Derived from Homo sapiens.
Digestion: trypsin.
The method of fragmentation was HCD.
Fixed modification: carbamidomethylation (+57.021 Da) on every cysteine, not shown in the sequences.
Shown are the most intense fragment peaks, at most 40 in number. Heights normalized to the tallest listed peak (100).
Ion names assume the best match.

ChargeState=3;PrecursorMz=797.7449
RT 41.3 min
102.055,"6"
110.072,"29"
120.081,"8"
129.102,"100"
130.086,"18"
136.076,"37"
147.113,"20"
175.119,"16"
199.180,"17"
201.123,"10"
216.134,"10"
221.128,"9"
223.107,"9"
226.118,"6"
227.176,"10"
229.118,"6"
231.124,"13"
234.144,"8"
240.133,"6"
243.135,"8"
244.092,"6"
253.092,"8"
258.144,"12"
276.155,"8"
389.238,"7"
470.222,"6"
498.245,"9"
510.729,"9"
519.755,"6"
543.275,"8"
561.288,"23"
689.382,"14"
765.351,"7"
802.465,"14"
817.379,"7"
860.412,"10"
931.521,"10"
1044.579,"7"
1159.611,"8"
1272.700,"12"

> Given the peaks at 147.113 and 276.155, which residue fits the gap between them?
A difference of 129.042 is observed; it matches glutamate (E), residue mass 129.043.

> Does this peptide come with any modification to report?
Yes. Present: oxidation on M6.

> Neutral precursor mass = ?
The expression (m/z − 1.00728) × 3 evaluates to 2390.213 Da.

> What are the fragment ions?
129.102 is y1-H2O, 136.076 is immonium Y, 110.072 is immonium H, 561.288 is y5, 147.113 is y1, 130.086 is y1-NH3, 689.382 is y6, 802.465 is y7, 258.144 is y2-H2O, 1272.700 is y11, 931.521 is y8, 216.134 is internal SK, 201.123 is internal LD-CO, 510.729 is b8 2+, 498.245 is b4-H2O, 223.107 is a2, 1159.611 is y10, 253.092 is internal HD, 543.275 is y5-H2O, 243.135 is internal LE, 276.155 is y2, 1044.579 is y9, 389.238 is y3, 102.055 is immonium E, 229.118 is internal LD

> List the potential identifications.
{"YSKHDM[Oxidation]NKVLDLELKGDIEK": "99%"}